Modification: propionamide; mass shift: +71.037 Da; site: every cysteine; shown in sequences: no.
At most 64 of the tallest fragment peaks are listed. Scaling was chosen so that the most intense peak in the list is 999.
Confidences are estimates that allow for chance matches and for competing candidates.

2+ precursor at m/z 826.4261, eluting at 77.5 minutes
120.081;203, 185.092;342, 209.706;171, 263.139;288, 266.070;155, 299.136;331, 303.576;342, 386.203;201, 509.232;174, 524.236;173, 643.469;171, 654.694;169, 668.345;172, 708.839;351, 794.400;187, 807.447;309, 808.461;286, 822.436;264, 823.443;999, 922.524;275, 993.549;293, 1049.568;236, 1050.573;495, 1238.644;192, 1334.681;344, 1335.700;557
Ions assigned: 120.08 [imm F], 185.09 [b2-H2O], 299.14 [b3-H2O], 668.35 [y12^2+], 823.44 [y6], 922.52 [y7], 993.55 [y8], 1050.57 [y9], 1238.64 [y11], 1335.70 [y12]
Shortlist:
* TTNPSTGAVP(ox)FQFLR - less likely, 35%

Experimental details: This sample is of Bos taurus origin. Recorded for this sample: strain: German Holstein; material: kidney cortex and medulla; medium: total mixed ration, 15% crude protein. Enzyme: trypsin. Instrument of acquisition: Q Exactive HF.